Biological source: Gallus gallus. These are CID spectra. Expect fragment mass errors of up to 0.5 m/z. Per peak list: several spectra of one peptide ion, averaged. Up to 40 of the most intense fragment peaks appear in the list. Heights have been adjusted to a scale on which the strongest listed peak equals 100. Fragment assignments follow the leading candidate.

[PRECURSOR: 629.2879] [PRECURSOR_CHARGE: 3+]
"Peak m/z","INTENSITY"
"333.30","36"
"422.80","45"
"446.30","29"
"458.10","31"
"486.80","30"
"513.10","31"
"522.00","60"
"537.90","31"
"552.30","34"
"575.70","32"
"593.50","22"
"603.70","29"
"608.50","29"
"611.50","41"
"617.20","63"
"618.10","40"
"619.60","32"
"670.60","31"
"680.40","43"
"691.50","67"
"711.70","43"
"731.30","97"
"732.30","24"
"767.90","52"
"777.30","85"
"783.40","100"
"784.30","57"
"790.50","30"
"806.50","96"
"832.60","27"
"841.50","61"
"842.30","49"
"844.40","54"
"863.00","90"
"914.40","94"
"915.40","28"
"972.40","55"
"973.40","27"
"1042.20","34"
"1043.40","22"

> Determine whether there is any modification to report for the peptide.
No, none to report.

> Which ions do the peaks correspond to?
333.30 = y3 +EGK, 446.30 = y4 +L, 593.50 = y5 +F, 680.40 = y6 +S, 783.40 = y7 +C, 914.40 = y8 +M, 458.10 = y8++, 522.00 = y9++ +Q, 841.50 = y15++, 731.30 = b7, 844.40 = b8 +L, 422.80 = b8++, 972.40 = b9 +Q, 486.80 = b9++, 552.30 = b10++ +M, 603.70 = b11++ +C, 777.30 = b14++ +SFL, 832.60 = y15-H2O++, 732.30 = b7 M+1, 784.30 = y7 M+1, 915.40 = y8 M+1, 973.40 = b9 M+1

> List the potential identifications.
TCNPSDILQMCSFLEGK - 99%

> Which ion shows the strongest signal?
For m/z 783.40, the assignment is y7: the last 7 residues (CSFLEGK), charge 1+.

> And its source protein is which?
Ovotransferrin (P02789), residues 689 to 705.